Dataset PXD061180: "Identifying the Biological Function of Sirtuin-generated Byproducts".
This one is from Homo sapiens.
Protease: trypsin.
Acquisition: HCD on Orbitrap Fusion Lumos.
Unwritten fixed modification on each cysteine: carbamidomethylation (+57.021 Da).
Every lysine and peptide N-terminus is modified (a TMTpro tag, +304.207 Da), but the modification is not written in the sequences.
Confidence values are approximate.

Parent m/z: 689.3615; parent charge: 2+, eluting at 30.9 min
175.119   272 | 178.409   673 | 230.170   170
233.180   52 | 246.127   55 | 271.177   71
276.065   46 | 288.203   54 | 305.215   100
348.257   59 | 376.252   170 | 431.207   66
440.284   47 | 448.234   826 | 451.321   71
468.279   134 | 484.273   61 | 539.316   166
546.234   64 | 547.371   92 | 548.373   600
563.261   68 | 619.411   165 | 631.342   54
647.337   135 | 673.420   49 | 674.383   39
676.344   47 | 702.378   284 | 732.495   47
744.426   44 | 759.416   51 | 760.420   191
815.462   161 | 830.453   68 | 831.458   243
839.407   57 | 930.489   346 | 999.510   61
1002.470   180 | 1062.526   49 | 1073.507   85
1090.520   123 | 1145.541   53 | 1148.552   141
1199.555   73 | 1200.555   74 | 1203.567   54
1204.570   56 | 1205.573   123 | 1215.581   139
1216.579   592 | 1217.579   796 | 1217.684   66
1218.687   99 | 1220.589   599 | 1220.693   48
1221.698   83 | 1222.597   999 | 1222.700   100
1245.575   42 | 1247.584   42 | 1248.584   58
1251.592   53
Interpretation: AYYIDCIR 0.99
Modified residues: only the fixed ones
Mass error: +0.1 ppm
Intensity explained: 30%
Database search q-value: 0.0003
Organism: Homo sapiens
Precursor neutral mass: 1376.708 Da
Residues the ladder does not order: none
Peak annotations: 448.234 y3; 930.489 b5; 702.378 b3; 175.119 y1; 1002.470 y7; 376.252 b1; 539.316 b2; 815.462 b4; 1090.520 b6; 305.215 cleaved tag; 271.177 y2-NH3; 563.261 y4; 431.207 y3-NH3; 546.234 y4-NH3; 348.257 a1; 839.407 y6; 288.203 y2; 1062.526 a6; 676.344 y5; 674.383 a3